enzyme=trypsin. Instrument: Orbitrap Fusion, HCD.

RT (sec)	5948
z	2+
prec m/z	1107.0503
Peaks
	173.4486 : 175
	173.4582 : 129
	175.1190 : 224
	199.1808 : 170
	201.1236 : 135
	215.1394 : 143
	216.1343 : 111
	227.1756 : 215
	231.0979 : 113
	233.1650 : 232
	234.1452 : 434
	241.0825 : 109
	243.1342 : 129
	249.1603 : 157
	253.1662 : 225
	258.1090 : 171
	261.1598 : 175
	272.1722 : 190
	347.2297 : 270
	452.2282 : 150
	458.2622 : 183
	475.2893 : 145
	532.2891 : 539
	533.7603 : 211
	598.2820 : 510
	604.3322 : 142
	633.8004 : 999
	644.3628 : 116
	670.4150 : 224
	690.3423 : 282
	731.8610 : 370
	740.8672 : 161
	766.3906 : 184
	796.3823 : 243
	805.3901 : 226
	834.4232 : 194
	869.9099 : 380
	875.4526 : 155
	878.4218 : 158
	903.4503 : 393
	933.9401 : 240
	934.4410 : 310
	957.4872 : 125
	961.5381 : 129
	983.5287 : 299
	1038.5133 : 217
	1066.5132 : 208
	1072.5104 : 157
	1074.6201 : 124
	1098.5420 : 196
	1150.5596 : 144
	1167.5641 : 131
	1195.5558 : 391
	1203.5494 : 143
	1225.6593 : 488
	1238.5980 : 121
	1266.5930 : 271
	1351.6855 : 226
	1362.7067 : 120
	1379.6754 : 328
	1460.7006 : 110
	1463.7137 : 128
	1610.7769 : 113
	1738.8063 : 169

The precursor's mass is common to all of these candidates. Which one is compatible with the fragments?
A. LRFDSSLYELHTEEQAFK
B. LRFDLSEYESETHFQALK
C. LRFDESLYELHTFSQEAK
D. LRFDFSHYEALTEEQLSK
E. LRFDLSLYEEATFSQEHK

(D)

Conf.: 0.99
Ions assigned:
234.1452,y2
347.2297,y3
475.2893,y4
604.3322,y5
834.4232,y7
532.2891,b4
766.3906,b6
903.4503,b7
1066.5132,b8
1195.5558,b9
598.2820,b9++
1266.5930,b10
633.8004,b10++
1379.6754,b11
690.3423,b11++
740.8672,b12++
805.3901,b13++
1738.8063,b14
869.9099,b14++
933.9401,b15++
216.1343,y2-H2O
458.2622,y4-NH3
253.1662,b2-NH3
731.8610,b12-H2O++
796.3823,b13-H2O++
875.4526,a7
1038.5133,a8
1167.5641,a9
1238.5980,a10
1351.6855,a11
1098.5420,p-NH3++
201.1236,int LS
215.1394,int LT
231.0979,int TE
258.1090,int EQ
934.4410,b15++ isotope